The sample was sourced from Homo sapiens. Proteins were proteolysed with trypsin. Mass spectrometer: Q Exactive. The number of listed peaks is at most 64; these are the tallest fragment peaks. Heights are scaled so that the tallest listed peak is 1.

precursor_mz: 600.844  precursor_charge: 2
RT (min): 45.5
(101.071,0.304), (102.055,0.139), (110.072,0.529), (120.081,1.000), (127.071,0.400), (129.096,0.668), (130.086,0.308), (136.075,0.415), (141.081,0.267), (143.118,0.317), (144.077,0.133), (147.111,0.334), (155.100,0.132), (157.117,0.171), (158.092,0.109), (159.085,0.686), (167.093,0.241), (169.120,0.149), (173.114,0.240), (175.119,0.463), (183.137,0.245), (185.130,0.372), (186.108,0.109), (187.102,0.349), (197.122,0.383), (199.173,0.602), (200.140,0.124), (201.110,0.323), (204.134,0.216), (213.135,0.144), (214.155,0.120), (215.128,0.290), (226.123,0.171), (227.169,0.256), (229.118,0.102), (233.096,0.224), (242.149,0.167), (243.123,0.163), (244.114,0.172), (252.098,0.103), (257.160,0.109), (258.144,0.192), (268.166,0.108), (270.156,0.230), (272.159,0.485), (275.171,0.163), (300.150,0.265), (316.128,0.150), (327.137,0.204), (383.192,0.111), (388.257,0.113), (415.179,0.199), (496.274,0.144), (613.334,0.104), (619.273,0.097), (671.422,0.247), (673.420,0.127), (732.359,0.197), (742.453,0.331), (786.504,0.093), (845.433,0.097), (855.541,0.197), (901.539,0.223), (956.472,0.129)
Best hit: (+57.02)-LEDLATLIQK [tentative] / LE(+57.02)DLATLIQK [speculative]
Localization is not certain.
Precursor neutral mass: 1199.673 Da
Annotated peaks for the leading candidate:
y1+	147.111
y2+	275.171
y3+	388.257
y6+	673.420
y7+	786.504
y8+	901.539
b2+	300.150
b3+	415.179
y1-NH3+	130.086
y2-H2O+	257.160
y2-NH3+	258.144
a1+	143.118
a2+	272.159
imm. Q	101.071
imm. E	102.055